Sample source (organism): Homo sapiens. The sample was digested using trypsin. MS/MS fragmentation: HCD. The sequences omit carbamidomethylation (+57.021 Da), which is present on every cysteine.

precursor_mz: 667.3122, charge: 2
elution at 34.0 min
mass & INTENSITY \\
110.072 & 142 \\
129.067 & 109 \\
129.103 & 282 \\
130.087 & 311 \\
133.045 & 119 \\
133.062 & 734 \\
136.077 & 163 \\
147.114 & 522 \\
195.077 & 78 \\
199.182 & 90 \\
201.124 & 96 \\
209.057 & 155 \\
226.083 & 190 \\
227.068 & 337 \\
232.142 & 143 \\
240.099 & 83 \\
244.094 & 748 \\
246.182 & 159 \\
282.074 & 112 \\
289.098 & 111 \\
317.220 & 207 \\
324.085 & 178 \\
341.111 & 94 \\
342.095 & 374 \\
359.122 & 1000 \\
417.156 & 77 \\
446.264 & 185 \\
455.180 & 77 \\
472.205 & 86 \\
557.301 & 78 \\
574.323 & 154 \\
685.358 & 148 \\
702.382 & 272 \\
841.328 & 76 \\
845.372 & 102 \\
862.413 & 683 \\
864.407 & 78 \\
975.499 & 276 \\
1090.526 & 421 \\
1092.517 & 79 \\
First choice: N[+0.9840]QDLCQQEAVK [about even]; alternatively NQ[+0.9840]DLCQQEAVK [about even]
Taxon: Homo sapiens | Precursor neutral mass: 1332.610 Da
What each peak is, assuming the first:
| m/z | ion |
|---|---|
| 359.122 | b3+ |
| 244.094 | b2+ |
| 862.413 | y7+ |
| 147.114 | y1+ |
| 1090.526 | y9+ |
| 342.095 | b3-NH3+ |
| 227.068 | b2-NH3+ |
| 130.087 | y1-NH3+ |
| 129.103 | y1-H2O+ |
| 975.499 | y8+ |
| 702.382 | y6+ |
| 317.220 | y3+ |
| 226.083 | b2-H2O+ |
| 446.264 | y4+ |
| 246.182 | y2+ |
| 574.323 | y5+ |
| 685.358 | y6-NH3+ |
| 133.045 | imm(C(cam)) |
| 289.098 | int. CQ |
| 341.111 | b3-H2O+ |
| 472.205 | b4+ |
| 557.301 | y5-NH3+ |
| 417.156 | int. CQQ |
| 455.180 | b4-NH3+ |